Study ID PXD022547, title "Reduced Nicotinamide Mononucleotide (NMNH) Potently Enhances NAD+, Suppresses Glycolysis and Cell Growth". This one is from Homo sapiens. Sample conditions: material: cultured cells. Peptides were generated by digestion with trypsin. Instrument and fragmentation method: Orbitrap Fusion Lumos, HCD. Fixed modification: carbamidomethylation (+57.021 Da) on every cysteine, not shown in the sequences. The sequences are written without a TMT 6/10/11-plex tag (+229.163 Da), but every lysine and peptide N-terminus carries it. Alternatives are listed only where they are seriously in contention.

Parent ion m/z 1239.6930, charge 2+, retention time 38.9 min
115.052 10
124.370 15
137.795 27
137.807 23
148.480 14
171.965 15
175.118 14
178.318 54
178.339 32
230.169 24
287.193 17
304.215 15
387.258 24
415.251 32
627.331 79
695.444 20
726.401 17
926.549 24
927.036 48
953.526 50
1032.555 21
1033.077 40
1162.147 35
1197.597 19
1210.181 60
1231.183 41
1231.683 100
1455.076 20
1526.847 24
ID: GQPDVVVKEDEEYKR
Match confidence: firm
Modified residues: only the fixed ones
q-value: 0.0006
From protein: Acetyl-CoA acetyltransferase, mitochondrial (ACAT1, P24752)
Protein positions: 244-258
Measured neutral mass: 2477.371 Da
Peak assignments: 1231.683 = precursor-NH3^2 13C, 627.331 = b4, 953.526 = y5, 1231.183 = precursor-NH3^2, 415.251 = b2, 230.169 = tag ion, 387.258 = a2, 695.444 = y3, 1197.597 = y7, 287.193 = b1, 726.401 = b5, 175.118 = y1